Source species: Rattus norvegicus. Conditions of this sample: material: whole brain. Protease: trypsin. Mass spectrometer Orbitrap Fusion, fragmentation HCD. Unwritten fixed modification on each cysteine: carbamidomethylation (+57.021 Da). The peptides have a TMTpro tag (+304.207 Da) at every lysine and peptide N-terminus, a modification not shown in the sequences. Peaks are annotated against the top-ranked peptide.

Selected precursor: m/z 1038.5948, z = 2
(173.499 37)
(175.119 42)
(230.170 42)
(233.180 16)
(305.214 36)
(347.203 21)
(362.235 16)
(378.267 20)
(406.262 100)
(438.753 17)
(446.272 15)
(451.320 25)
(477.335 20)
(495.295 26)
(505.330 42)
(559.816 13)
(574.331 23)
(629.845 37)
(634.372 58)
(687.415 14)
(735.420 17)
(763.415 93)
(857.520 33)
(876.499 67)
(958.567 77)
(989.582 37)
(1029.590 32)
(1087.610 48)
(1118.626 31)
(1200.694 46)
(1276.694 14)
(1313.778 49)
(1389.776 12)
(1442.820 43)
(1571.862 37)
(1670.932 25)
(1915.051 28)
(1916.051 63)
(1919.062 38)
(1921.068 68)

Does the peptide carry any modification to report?
No, none to report.

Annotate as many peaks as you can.
b1 (406.262), b4 (763.415), y9 (958.567), b5 (876.499), b3 (634.372), y12 (1313.778), y10 (1087.610), y11 (1200.694), y13 (1442.820), b2 (505.330), y1 (175.119), y14 (1571.862), b6 (989.582), intact tag (305.214), y8 (857.520), parent-H2O^2 (1029.590), b7 (1118.626), y15 (1670.932), y5 (574.331), y3 (347.203), a1 (378.267), a2 (477.335), a4 (735.420), y4 (446.272), b9 (1276.694), y6 (687.415), b10 (1389.776)

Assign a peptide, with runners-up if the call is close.
TVEELLETGLIQVATR (99%)

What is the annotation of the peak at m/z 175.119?
You are looking at y1 at m/z 175.119, which corresponds to the last residue (R), charge 1+.

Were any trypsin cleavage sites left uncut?
Zero.

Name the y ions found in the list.
y1, y3, y4, y5, y6, y8, y9, y10, y11, y12, y13, y14 and y15.